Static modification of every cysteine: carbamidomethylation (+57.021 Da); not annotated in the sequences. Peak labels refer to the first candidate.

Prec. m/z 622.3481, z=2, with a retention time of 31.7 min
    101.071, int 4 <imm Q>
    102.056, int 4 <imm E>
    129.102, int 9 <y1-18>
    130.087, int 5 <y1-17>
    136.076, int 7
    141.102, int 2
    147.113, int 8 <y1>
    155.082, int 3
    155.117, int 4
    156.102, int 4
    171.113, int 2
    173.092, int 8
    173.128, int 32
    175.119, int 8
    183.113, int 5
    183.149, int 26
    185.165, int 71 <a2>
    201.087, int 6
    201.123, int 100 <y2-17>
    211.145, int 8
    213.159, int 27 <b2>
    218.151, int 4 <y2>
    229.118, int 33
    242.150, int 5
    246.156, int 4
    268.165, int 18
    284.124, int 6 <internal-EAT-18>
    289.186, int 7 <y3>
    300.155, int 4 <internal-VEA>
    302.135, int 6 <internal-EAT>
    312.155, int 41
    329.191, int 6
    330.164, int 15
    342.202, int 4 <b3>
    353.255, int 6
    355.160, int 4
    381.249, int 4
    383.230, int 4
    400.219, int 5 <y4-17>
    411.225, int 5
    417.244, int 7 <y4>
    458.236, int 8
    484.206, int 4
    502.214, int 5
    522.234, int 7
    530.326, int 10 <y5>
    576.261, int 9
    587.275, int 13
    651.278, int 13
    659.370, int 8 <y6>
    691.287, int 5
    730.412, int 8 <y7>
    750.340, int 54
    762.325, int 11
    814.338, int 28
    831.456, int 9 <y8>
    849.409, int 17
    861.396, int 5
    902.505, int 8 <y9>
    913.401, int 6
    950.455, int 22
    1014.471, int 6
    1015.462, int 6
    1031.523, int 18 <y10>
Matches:
- LVEATAELQAAK: near certain, 99%
Modifications: none; Chemical formula: C54H94N14O19; Calculated monoisotopic mass: 1242.6820 Da; Precursor error: -0.3 ppm; Matched intensity: 41%; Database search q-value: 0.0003; From protein: EH domain-containing protein (PTTT1_LOCUS121, A0A8J9RY42); Protein positions: 543-554; Neutral mass: 1242.682 Da
Likely also present: DITVYEEM(+15.99)AR, charge 2, m/z 621.79; its peaks: 175.119: y1 | 229.118: b2 | 246.156: y2 | 330.164: b3 | 522.234: y4 | 651.278: y5 | 814.338: y6 | 913.401: y7

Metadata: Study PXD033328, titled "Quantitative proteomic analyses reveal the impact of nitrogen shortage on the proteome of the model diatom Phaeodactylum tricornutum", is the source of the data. The sample was prepared from Phaeodactylum tricornutum. 20 µg protein stacked in NuPAGE gel, in-gel trypsin digestion, tip-based strong cation exchange into 4 fractions, C18 desalting; nanoLC (Reprosil C18, 140 min gradient) on Q Exactive HF, data-dependent MS/MS. The peptides result from digestion with trypsin. Fragmentation by HCD; spectra measured on Q Exactive HF.